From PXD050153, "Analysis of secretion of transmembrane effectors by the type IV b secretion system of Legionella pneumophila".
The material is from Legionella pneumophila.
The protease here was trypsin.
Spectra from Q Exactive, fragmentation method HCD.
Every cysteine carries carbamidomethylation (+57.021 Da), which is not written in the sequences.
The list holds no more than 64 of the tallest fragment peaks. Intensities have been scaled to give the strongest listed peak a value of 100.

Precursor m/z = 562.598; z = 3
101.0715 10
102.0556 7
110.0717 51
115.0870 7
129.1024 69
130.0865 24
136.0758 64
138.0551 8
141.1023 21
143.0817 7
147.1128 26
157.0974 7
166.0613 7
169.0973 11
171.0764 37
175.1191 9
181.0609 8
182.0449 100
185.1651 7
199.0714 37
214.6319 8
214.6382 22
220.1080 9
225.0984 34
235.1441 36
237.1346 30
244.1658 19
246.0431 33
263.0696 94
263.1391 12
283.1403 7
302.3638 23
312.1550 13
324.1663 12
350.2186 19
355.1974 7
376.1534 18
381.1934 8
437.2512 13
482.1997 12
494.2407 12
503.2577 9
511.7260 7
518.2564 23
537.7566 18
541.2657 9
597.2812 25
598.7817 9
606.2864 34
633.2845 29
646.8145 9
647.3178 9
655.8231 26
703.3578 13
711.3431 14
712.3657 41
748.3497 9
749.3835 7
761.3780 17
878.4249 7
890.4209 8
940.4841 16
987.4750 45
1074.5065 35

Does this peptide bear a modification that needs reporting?
Yes, this peptide carries oxidation on M2.

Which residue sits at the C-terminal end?
Lysine, written K.

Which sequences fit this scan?
1. DM(+15.99)IVHSPEKDNQEK	near certain, 99%

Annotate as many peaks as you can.
mz,ion
101.0715,immonium Q
102.0556,immonium E
110.0717,immonium H
129.1024,y1-H2O
130.0865,y1-NH3
147.1128,y1
199.0714,b2-CH4SO
225.0984,HS internal
237.1346,VH internal
263.0696,b2
312.1550,b3-CH4SO
324.1663,VHS internal
350.2186,IVH internal
355.1974,PEK internal
376.1534,b3
381.1934,y6++
437.2512,IVHS internal
494.2407,y8++
518.2564,y4
537.7566,y9++
541.2657,p-CH4SO+++
597.2812,y10-H2O++
606.2864,y10++
633.2845,y5
646.8145,y11-H2O++
647.3178,y11-H2O++ M+1
655.8231,y11++
703.3578,y12-H2O++
712.3657,y12++
761.3780,y6
890.4209,y7
987.4750,y8
1074.5065,y9